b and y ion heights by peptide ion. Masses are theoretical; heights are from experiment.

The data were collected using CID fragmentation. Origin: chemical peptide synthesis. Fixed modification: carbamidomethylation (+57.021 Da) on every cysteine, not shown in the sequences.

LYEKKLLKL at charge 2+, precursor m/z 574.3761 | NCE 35
[260.197,7] [y(2)]  [277.155,9] [b(2)]  [371.781,5] [y(6)++]
[373.281,3] [y(3)]  [388.239,2] [b(6)++]  [406.197,4] [b(3)]
[436.302,3] [y(7)++]  [486.365,4] [y(4)]  [508.829,100] [b(8)++]
[517.834,38] [y(8)++]  [534.292,2] [b(4)]  [614.460,7] [y(5)]
[662.387,2] [b(5)]  [742.555,12] [y(6)]  [775.471,6] [b(6)]
[871.598,18] [y(7)]  [888.555,18] [b(7)]  [1034.661,2] [y(8)]

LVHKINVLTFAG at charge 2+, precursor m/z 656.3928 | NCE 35
[213.160,2] [b(2)]  [294.145,7] [y(3)]  [350.219,7] [b(3)]
[353.224,4] [b(6)++]  [395.193,9] [y(4)]  [402.758,1] [b(7)++]
[459.300,4] [b(8)++]  [478.314,3] [b(4)]  [481.787,12] [y(9)++]
[508.277,11] [y(5)]  [509.824,37] [b(9)++]  [550.317,59] [y(10)++]
[583.358,55] [b(10)++]  [591.398,11] [b(5)]  [599.851,10] [y(11)++]
[607.345,7] [y(6)]  [618.877,100] [b(11)++]  [705.441,9] [b(6)]
[721.388,3] [y(7)]  [804.509,23] [b(7)]  [834.472,3] [y(8)]
[917.593,29] [b(8)]  [962.567,9] [y(9)]  [1018.641,18] [b(9)]
[1099.626,7] [y(10)]  [1165.709,1] [b(10)]

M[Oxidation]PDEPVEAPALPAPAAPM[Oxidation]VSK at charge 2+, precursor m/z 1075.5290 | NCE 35
[480.249,2] [y(4)]  [489.165,11] [b(4)]  [577.301,16] [y(5)]
[584.823,1] [y(12)++]  [648.339,5] [y(6)]  [668.868,2] [y(14)++]
[685.286,6] [b(6)]  [814.329,13] [b(7)]  [816.428,28] [y(8)]
[831.450,7] [y(17)++]  [885.366,41] [b(8)]  [887.466,6] [y(9)]
[895.971,11] [y(18)++]  [982.419,1] [b(9)]  [984.518,100] [y(10)]
[1002.011,1] [y(20)++]  [1053.456,7] [b(10)]  [1097.602,10] [y(11)]
[1166.540,45] [b(11)]  [1168.639,10] [y(12)]  [1265.692,95] [y(13)]
[1334.630,13] [b(13)]  [1336.729,27] [y(14)]  [1465.772,9] [y(15)]
[1502.720,3] [b(15)]  [1573.757,11] [b(16)]  [1661.893,17] [y(17)]
[1790.936,2] [y(18)]

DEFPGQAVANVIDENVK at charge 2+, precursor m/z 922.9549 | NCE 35
[360.224,1] [y(3)]  [489.198,6] [b(4)]  [604.294,10] [y(5)]
[674.278,3] [b(6)]  [717.378,11] [y(6)]  [727.386,100] [y(14)++]
[745.315,6] [b(7)]  [800.920,38] [y(15)++]  [816.446,5] [y(7)]
[844.384,11] [b(8)]  [930.489,9] [y(8)]  [1001.526,25] [y(9)]
[1029.464,2] [b(10)]  [1100.595,16] [y(10)]  [1128.532,7] [b(11)]
[1171.632,15] [y(11)]  [1241.616,6] [b(12)]  [1299.690,2] [y(12)]
[1356.643,5] [b(13)]  [1453.765,9] [y(14)]  [1485.686,2] [b(14)]
[1698.797,3] [b(16)]

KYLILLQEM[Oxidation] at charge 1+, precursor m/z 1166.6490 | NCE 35
[405.250,7] [b(3)]  [423.154,3] [y(3)]  [518.334,16] [b(4)]
[536.238,5] [y(4)]  [631.418,37] [b(5)]  [649.323,13] [y(5)]
[744.502,72] [b(6)]  [762.407,6] [y(6)]  [872.560,65] [b(7)]
[875.491,6] [y(7)]  [1001.603,100] [b(8)]  [1038.554,5] [y(8)]

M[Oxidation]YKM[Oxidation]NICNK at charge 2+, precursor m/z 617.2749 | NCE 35
[261.156,33] [y(2)]  [311.106,22] [b(2)]  [398.178,11] [y(6)++]
[421.186,56] [y(3)]  [439.201,22] [b(3)]  [462.225,33] [y(7)++]
[487.201,33] [b(7)++]  [534.270,22] [y(4)]  [543.757,100] [y(8)++]
[648.313,44] [y(5)]  [700.279,22] [b(5)]  [795.349,67] [y(6)]
[813.363,56] [b(6)]  [923.444,44] [y(7)]  [973.394,22] [b(7)]
[1086.507,44] [y(8)]  [1087.437,44] [b(8)]

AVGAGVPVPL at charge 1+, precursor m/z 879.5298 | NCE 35
[328.223,3] [y(3)]  [356.193,5] [b(5)]  [425.276,48] [y(4)]
[455.261,24] [b(6)]  [524.344,1] [y(5)]  [552.314,8] [b(7)]
[581.366,4] [y(6)]  [651.382,100] [b(8)]  [652.403,9] [y(7)]
[709.424,12] [y(8)]  [748.435,21] [b(9)]  [808.493,3] [y(9)]

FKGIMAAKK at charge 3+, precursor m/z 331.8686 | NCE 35
[147.113,9] [y(1)]  [173.626,3] [y(3)++]  [209.145,18] [y(4)++]
[275.208,57] [y(2)]  [276.171,20] [b(2)]  [289.162,8] [b(5)++]
[324.681,2] [b(6)++]  [346.245,25] [y(3)]  [359.718,75] [y(7)++]
[360.199,27] [b(7)++]  [417.282,100] [y(4)]  [423.765,37] [y(8)++]
[446.276,16] [b(4)]  [548.323,15] [y(5)]  [577.317,8] [b(5)]
[648.354,1] [b(6)]  [718.428,1] [y(7)]

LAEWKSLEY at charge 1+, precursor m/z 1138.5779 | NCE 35
[500.250,17] [b(4)]  [628.345,13] [b(5)]  [639.335,13] [y(5)]
[715.377,19] [b(6)]  [825.414,23] [y(6)]  [828.461,40] [b(7)]
[954.457,7] [y(7)]  [957.504,100] [b(8)]

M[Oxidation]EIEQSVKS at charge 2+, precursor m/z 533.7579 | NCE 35
[234.145,65] [y(2)]  [277.085,35] [b(2)]  [333.213,10] [y(3)]
[390.169,90] [b(3)]  [395.719,3] [y(7)++]  [420.245,44] [y(4)]
[460.240,11] [y(8)++]  [481.237,8] [b(8)++]  [519.212,32] [b(4)]
[548.304,35] [y(5)]  [647.271,23] [b(5)]  [677.346,100] [y(6)]
[734.303,11] [b(6)]  [790.430,90] [y(7)]  [833.371,92] [b(7)]
[919.473,11] [y(8)]

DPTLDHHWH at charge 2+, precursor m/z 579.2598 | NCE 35
[314.135,1] [b(3)]  [342.156,3] [y(2)]  [422.696,1] [y(6)++]
[427.219,2] [b(4)]  [473.220,8] [y(7)++]  [479.215,3] [y(3)]
[521.746,100] [y(8)++]  [542.246,7] [b(5)]  [616.274,6] [y(4)]
[679.305,2] [b(6)]  [731.301,12] [y(5)]  [816.363,4] [b(7)]
[844.385,4] [y(6)]  [1002.443,8] [b(8)]

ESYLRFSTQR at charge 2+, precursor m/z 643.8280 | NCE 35
[303.178,3] [y(2)]  [380.145,3] [b(3)]  [397.717,2] [y(6)++]
[404.225,5] [y(3)]  [454.259,3] [y(7)++]  [491.257,15] [y(4)]
[492.743,3] [b(8)++]  [535.791,5] [y(8)++]  [579.307,100] [y(9)++]
[638.326,28] [y(5)]  [649.330,5] [b(5)]  [796.399,3] [b(6)]
[883.431,5] [b(7)]  [984.479,6] [b(8)]  [1112.537,18] [b(9)]